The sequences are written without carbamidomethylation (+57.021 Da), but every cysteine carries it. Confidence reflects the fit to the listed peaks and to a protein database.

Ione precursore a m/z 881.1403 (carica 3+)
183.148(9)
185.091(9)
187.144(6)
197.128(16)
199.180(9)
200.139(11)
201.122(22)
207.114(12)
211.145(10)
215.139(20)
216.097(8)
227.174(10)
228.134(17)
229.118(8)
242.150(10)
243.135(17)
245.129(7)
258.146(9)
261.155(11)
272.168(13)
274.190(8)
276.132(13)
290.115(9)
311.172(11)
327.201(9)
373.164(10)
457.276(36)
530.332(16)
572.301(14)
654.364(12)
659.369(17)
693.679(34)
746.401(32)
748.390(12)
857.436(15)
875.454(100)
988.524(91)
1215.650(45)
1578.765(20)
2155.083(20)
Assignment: LTGMLLGVDNAEVINLLESEELLR
Certainty: fairly confident
Calculated monoisotopic mass: 2640.4044 Da; Mass error: -2.0 ppm; Share of listed intensity explained: 63%; Bonds covered: 7 of 23; Protein match: Polyadenylate-binding protein (G4VQ61); Location: 655-678; Neutral mass: 2640.399 Da; Order not shown by the fragments: L1-T2, G3-I14, N15-L16, E21-R24
Peak assignments: a2 at 187.144; b2-H2O at 197.128; internal-LL-CO at 199.180; internal-IN-CO at 200.139; internal-EV-CO at 201.122; b2 at 215.139; internal-LL at 227.174; internal-IN at 228.134; internal-EV at 229.118; internal-LE at 243.135; internal-ML at 245.129; internal-TGM at 290.115; internal-VIN at 327.201; y4 at 530.332; y5 at 659.369; y6 at 746.401; y7-H2O at 857.436; y7 at 875.454; y8 at 988.524; y10 at 1215.650

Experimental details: The biological source of the sample is Schistosoma mansoni. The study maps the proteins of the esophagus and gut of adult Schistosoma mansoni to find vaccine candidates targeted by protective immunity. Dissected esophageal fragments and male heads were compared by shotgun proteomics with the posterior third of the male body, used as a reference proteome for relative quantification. Cleavage enzyme: trypsin.